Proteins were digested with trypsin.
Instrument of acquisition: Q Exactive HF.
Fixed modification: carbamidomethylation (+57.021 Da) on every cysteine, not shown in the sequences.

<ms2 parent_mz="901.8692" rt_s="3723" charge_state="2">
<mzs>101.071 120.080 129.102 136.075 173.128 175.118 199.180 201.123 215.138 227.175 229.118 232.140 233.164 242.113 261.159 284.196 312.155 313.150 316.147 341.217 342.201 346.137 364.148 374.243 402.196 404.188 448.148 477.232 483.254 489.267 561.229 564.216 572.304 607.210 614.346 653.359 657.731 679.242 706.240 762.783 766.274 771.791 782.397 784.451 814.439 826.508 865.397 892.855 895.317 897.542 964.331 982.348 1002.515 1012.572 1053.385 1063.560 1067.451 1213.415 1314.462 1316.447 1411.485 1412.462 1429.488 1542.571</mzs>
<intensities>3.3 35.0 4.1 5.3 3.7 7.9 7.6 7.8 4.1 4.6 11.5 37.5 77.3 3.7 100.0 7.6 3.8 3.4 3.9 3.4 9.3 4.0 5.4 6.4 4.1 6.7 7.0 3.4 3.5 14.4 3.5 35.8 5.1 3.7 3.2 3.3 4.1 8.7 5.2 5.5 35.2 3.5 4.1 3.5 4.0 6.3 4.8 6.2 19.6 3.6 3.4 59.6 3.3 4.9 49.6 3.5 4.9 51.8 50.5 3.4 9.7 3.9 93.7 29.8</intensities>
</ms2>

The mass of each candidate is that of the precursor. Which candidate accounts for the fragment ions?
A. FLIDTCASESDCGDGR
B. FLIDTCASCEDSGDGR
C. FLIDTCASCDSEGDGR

Pick A, FLIDTCASESDCGDGR. Matched b and y ions per candidate: 19 for A, 16 for B and 16 for C.

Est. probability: 0.99
Interpreted peaks:
175.118 y1
232.140 y2
404.188 y4
564.216 y5
679.242 y6
766.274 y7
895.317 y8
982.348 y9
1053.385 y10
1213.415 y11
607.210 y11(2+)
1314.462 y12
657.731 y12(2+)
1429.488 y13
1542.571 y14
771.791 y14(2+)
261.159 b2
374.243 b3
489.267 b4
964.331 y9-18
1411.485 y13-18
1412.462 y13-17
706.240 y13-18(2+)
762.783 y14-18(2+)
572.304 b5-18
233.164 a2
892.855 p-18(2+)
199.180 int LI-28
201.123 int ID-28
227.175 int LI
229.118 int ID
342.201 int LID
448.148 int DTCA
120.080 imm(F)